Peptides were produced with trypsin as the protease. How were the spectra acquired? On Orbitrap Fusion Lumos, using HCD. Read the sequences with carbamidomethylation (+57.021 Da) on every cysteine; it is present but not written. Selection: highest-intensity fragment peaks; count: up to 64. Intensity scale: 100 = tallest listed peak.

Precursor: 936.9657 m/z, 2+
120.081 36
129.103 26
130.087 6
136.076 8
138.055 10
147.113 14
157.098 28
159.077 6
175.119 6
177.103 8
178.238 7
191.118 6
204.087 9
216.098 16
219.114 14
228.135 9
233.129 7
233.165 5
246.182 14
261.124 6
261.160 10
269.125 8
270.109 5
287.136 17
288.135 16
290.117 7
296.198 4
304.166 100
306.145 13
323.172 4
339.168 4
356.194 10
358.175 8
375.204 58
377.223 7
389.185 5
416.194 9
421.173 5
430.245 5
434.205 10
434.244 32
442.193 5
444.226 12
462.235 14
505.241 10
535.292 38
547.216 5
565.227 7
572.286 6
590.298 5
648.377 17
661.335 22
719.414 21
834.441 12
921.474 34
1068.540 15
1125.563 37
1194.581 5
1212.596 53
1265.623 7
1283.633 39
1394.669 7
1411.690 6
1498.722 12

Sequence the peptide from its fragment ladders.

Precursor at m/z 936.9657 and 2+, hence neutral mass 1871.917 Da.

y ladder, starting at 19.018 for water plus a proton, read from the C-terminus:
y1 147.113: +128.095 = K
y2 246.182: +99.069 = V
y3 377.223: +131.041 = M
y4 434.244: +57.021 = G
y5 535.292: +101.048 = T
y6 648.377: +113.085 = L/I
y7 719.414: +71.037 = A
y8 834.441: +115.027 = D
y9 921.474: +87.033 = S
y10 1068.540: +147.066 = F
y11 1125.563: +57.023 = G
y12 1212.596: +87.033 = S
y13 1283.633: +71.037 = A
y14 1411.690: +128.057 = Q
y15 1498.722: +87.032 = S
The whole peptide (MH+) lies 374.20 above the last y ion, matching an open gap

The b ladder begins at 1.007 (a proton) and is read from the N-terminus:
b? 157.098: +156.091 = a gap that may be R, or G + V (this step gives no order)
b? 304.166: +147.068 = F
b? 375.204: +71.038 = A
b? 462.235: +87.031 = S
b? 590.298: +128.063 = Q
b? 661.335: +71.037 = A

What the steps support is {156.091}FASQASGFSDALTGMVK; they leave the rest open. Read L as L or I.

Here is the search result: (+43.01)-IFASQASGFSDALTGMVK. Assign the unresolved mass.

Gap 156.091 -> (+43.01)-I (156.090)
Whole peptide: calculated 1871.909 Da, measured 1871.917.

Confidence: 0.90
Fragment annotation:
120.081	imm(F)
129.103	a(1)
130.087	y(1)-NH3
147.113	y(1)
157.098	b(1)
159.077	internal-AS
191.118	internal-FA-CO
216.098	internal-SQ
219.114	internal-FA
246.182	y(2)
269.125	internal-ASQ-H2O
287.136	internal-ASQ
288.135	internal-FAS-H2O
290.117	internal-TGM
304.166	b(2)
306.145	internal-FAS
358.175	internal-ASQA
375.204	b(3)
377.223	y(3)
389.185	internal-TGMV
421.173	internal-FSDA
434.205	internal-FASQ
434.244	y(4)
444.226	b(4)-H2O
462.235	b(4)
535.292	y(5)
572.286	b(5)-H2O
590.298	b(5)
648.377	y(6)
661.335	b(6)
719.414	y(7)
834.441	y(8)
921.474	y(9)
1068.540	y(10)
1125.563	y(11)
1194.581	y(12)-H2O
1212.596	y(12)
1265.623	y(13)-H2O
1283.633	y(13)
1394.669	y(14)-NH3
1411.690	y(14)
1498.722	y(15)